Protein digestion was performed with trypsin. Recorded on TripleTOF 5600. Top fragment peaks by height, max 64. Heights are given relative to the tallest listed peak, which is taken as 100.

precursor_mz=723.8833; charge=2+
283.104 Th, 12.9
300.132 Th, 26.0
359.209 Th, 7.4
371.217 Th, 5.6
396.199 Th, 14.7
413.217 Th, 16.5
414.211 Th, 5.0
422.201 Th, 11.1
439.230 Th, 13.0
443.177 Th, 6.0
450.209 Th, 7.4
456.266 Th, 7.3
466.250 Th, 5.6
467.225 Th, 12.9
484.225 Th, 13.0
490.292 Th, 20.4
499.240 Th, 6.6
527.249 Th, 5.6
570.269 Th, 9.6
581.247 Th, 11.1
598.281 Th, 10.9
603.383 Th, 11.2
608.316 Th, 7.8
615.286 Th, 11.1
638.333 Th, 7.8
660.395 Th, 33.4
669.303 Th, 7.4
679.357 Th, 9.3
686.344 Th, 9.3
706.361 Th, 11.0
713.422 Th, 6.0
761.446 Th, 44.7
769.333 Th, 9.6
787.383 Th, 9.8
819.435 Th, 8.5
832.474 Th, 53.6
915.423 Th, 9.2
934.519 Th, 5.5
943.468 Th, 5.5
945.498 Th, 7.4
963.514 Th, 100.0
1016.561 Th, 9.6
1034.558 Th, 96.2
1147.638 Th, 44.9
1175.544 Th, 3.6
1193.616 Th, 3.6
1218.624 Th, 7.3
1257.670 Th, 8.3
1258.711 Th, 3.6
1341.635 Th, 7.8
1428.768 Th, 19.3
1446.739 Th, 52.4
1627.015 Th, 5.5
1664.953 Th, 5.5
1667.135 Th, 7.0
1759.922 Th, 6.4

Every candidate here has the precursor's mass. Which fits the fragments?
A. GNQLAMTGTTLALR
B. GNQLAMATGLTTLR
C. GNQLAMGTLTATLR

Answer: B

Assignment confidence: very high
Peak labels:
283.104,b3-NH3
300.132,b3
396.199,b4-NH3
413.217,b4
466.250,b5-H2O
467.225,b5-NH3
490.292,y4
598.281,b6-NH3
603.383,y5
615.286,b6
638.333,y12(2+)
660.395,y6
669.303,b7-NH3
686.344,b7
761.446,y7
769.333,b8-H2O
787.383,b8
832.474,y8
945.498,y9-H2O
963.514,y9
1016.561,y10-H2O
1034.558,y10
1147.638,y11
1257.670,y12-H2O
1258.711,y12-NH3